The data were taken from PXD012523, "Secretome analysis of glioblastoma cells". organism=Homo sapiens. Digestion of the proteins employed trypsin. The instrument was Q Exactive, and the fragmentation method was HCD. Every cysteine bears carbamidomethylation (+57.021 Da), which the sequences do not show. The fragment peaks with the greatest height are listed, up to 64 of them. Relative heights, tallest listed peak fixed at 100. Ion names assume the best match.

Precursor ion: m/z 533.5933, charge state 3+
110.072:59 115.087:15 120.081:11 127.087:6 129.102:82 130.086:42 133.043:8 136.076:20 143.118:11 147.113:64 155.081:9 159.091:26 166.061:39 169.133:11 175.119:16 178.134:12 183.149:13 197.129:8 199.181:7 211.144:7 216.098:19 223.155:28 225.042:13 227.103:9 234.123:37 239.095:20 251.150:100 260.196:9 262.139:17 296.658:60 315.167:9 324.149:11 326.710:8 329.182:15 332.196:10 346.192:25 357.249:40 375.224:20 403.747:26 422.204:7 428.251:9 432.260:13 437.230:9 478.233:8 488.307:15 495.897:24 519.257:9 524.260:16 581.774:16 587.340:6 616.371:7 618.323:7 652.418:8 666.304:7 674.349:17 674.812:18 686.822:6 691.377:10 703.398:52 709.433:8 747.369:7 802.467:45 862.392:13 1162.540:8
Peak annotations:
- 147.113: y1+ +K
- 260.196: y2+ +L
- 357.249: y3+ +P
- 587.340: y5+ +TE
- 747.369: y6+ +C
- 862.392: y7+ +D
- 524.260: y9++ +GK
- 1162.540: y10+ +N[+0.9840]
- 581.774: y10++
- 674.812: y11++ +W
- 495.897: y12+++ +H
- 251.150: b2+ +LH
- 437.230: b3+ +W
- 129.102: y1-H2O+
- 130.086: y1-NH3+
- 666.304: y11-NH3++
- 223.155: a2+
- 110.072: immonium H
- 133.043: immonium C(cam)
- 159.091: immonium W
Interpretation: LHWN[+0.9840]GKDCTEPLK
Assignment confidence: secure
Could also be: n/a
PTMs: deamidation on N4 | Calculated mass: 1597.7559 Da | Explained intensity: 45% | Bonds covered: 10 of 12 | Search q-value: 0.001 | Species: Homo sapiens | Order not fixed by the main ion series: G5-K6, T9-E10